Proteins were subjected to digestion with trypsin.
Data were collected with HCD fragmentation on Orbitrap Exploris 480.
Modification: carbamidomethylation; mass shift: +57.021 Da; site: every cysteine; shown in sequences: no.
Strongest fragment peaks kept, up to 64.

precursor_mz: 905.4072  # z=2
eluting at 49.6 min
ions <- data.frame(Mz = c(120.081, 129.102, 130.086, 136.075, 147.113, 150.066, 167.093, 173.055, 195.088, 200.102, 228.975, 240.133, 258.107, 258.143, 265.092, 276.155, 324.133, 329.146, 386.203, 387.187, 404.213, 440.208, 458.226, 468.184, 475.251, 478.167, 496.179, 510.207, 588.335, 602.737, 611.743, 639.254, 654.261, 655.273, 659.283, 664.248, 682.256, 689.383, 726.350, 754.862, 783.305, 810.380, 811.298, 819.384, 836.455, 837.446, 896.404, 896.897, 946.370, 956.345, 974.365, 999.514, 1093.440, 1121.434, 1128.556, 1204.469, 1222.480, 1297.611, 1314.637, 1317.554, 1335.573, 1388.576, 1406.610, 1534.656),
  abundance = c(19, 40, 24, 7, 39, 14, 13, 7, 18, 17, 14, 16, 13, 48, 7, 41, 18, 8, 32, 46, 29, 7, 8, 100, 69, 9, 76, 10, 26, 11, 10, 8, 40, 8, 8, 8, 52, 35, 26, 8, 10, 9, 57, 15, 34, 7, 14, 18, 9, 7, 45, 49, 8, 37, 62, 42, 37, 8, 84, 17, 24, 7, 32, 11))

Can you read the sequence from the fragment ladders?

Charge 2+ and m/z 905.4072 put the neutral mass of the precursor at 1808.800 Da.

We read the y series from the C-terminus, starting from water plus a proton (19.018):
y1 147.113: +128.095 = K
y2 276.155: +129.042 = E
y3 404.213: +128.058 = Q
y4 475.251: +71.038 = A
y5 588.335: +113.084 = L/I
y6 689.383: +101.048 = T
y7 836.455: +147.072 = F
y8 999.514: +163.059 = Y
y9 1128.556: +129.042 = E
y10 1314.637: +186.081 = W
Final y -> MH+: 495.17 = a gap that this step does not resolve

Reading from the N-terminal end, the b series starts at a proton (1.007):
b2 173.055: +172.048 = possibly D + G (order not shown)
b? 496.179: +323.124 = possibly H + W (order not shown)
b? 682.256: +186.077 = W
b? 811.298: +129.042 = E
b? 974.365: +163.067 = Y
b? 1121.434: +147.069 = F
b? 1222.480: +101.046 = T
b? 1335.573: +113.093 = L/I
b? 1406.610: +71.037 = A
b? 1534.656: +128.046 = Q
End of the b ladder to MH+ - H2O: 257.14 = possibly E + K, or R + T (order not shown)

So far the sequence reads [gap 172.048][gap 323.124]WEYFTLAQEK, with masses in place of the unread parts. Mass does not tell L from I, so L stands for either.

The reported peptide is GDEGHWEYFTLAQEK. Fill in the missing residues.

172.048: GD, 172.048 by calculation
323.124: EGH, 323.123 by calculation
Total: 1808.801 Da calculated, 1808.800 Da from the precursor.

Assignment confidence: almost certain, 99%
Matched peaks:
y1: 147.113
y2: 276.155
y3: 404.213
y4: 475.251
y5: 588.335
y6: 689.383
y7: 836.455
y8: 999.514
y9: 1128.556
y10: 1314.637
y11^2+: 726.350
y12^2+: 754.862
y13^2+: 819.384
b2: 173.055
b5: 496.179
b6: 682.256
b7: 811.298
b8: 974.365
b9: 1121.434
b10: 1222.480
b10^2+: 611.743
b11: 1335.573
b12: 1406.610
b13: 1534.656
y1-H2O: 129.102
y1-NH3: 130.086
y2-H2O: 258.143
y3-H2O: 386.203
y3-NH3: 387.187
y4-NH3: 458.226
y10-NH3: 1297.611
y13-H2O^2+: 810.380
b5-H2O: 478.167
b6-H2O: 664.248
b8-H2O: 956.345
b10-H2O: 1204.469
b10-H2O^2+: 602.737
b11-H2O: 1317.554
b11-H2O^2+: 659.283
a5: 468.184
a6: 654.261
a7: 783.305
a8: 946.370
a9: 1093.440
p-H2O^2+: 896.404
p-NH3^2+: 896.897
internal GH-CO: 167.093
internal GH: 195.088
internal AQ: 200.102
internal QE: 258.107
internal AQE: 329.146
internal EGHW: 510.207
immonium F: 120.081
immonium Y: 136.075